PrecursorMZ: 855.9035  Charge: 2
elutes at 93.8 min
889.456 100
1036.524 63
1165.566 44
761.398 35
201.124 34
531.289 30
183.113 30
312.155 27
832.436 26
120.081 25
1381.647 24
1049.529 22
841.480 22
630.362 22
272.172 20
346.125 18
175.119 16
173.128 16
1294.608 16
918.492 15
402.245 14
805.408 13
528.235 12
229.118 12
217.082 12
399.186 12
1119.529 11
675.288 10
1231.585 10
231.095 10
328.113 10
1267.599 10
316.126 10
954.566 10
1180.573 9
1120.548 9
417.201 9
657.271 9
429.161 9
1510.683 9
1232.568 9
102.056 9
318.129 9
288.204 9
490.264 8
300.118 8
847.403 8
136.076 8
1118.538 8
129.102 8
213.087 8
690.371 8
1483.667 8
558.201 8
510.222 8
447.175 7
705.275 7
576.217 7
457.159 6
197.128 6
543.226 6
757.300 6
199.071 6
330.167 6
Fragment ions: y1 (175.119), y2 (288.204), y3 (402.245), y4 (531.289), y5 (630.362), y6 (761.398), y7 (832.436), y8 (889.456), y9 (1036.524), y10 (1165.566), y11 (1294.608), y12 (1381.647), y13 (1510.683), b2 (201.124), b3 (330.167), b4 (417.201), b6 (675.288), b2-H2O (183.113), b3-H2O (312.155), b4-H2O (399.186), b5-H2O (528.235), b6-H2O (657.271), a2 (173.128), int ES-H2O (199.071), int ES (217.082), int VE (229.118), int TES-H2O (300.118), int TES (318.129), int ESE-H2O (328.113), int ESE (346.125), int TESE (447.175), immonium E (102.056), immonium F (120.081)
Best hit: VTESEEFGAMVENLR (99%)
Modified residues: none
Calculated monoisotopic mass: 1709.7931 Da
Mass error: -0.4 ppm
Matched intensity: 69%
Backbone bonds with an ion: 13 of 14
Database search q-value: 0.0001
Measured neutral mass: 1709.792 Da

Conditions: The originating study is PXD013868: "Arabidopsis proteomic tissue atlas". The sample under study is from Arabidopsis thaliana. Sample conditions: strain: Columbia-0; genotype: wild type. Enzyme: trypsin. Instrument: Q Exactive HF, HCD.